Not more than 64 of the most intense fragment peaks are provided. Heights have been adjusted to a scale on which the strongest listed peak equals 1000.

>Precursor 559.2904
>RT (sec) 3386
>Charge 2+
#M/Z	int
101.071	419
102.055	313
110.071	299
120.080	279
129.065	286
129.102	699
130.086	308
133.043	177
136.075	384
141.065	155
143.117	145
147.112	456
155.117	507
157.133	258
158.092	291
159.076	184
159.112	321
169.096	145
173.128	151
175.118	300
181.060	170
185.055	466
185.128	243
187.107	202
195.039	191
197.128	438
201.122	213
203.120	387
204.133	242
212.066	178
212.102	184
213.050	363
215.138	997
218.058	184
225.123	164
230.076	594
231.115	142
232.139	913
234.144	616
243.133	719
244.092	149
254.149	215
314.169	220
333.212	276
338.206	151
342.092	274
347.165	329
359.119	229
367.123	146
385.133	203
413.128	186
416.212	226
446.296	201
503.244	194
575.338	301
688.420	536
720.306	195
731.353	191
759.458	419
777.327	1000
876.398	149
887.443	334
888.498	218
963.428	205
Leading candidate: DNEALEIVSK
Probability correct: 99%
Elemental formula: C47H80N12O19
Theoretical neutral mass: 1116.5663 Da
Bond coverage: 8 of 9
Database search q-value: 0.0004
Protein match: Multifunctional fusion protein (Bma-alh-6, A0A0J9Y7J2)
Protein positions: 467-476
Observed mass: 1116.566 Da
Order taken from the database: D1-N2
What each peak is:
y1 147.11
y2 234.14
y3 333.21
y4 446.30
y5 575.34
y6 688.42
y7 759.46
y8 888.50
b2 230.08
b3 359.12
y1-H2O 129.10
y1-NH3 130.09
b2-H2O 212.07
b2-NH3 213.05
b3-NH3 342.09
b4-NH3 413.13
int(EAL) 314.17
immonium E 102.06

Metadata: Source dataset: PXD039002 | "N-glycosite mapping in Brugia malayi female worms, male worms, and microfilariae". Sample organism: Brugia malayi. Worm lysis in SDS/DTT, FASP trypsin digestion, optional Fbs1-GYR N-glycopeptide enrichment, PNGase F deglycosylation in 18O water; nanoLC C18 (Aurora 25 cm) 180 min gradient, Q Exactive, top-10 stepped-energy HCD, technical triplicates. The proteins were cleaved with trypsin. Data were collected with HCD fragmentation on Q Exactive.